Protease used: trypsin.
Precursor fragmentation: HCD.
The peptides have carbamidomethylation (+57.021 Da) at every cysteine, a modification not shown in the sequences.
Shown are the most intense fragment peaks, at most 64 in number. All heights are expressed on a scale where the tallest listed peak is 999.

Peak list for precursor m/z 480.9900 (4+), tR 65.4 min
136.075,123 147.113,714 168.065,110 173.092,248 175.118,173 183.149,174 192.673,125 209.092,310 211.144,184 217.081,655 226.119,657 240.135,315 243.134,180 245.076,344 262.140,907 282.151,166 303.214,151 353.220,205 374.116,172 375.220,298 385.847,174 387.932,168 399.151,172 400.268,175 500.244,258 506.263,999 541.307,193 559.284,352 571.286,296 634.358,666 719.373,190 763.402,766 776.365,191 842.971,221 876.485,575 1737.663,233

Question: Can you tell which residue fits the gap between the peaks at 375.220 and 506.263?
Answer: It works out to 131.043, which fits methionine (M) (residue mass 131.040).

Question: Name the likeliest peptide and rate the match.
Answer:
#1 AGNKEATDEELEKMLDK: 90%

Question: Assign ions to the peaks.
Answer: y1 = 147.113, y2 = 262.140, y3 = 375.220, y4 = 506.263, y5 = 634.358, y6 = 763.402, y7 = 876.485, b5 = 500.244, b6 = 571.286, internal AT = 173.092, internal TD = 217.081, internal EL = 243.134, internal DE = 245.076

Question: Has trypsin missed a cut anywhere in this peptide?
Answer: The number of missed sites is 2: after K4 and K13.

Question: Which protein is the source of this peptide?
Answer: Cullin-4B (CUL4B, Q13620), residues 573 to 589.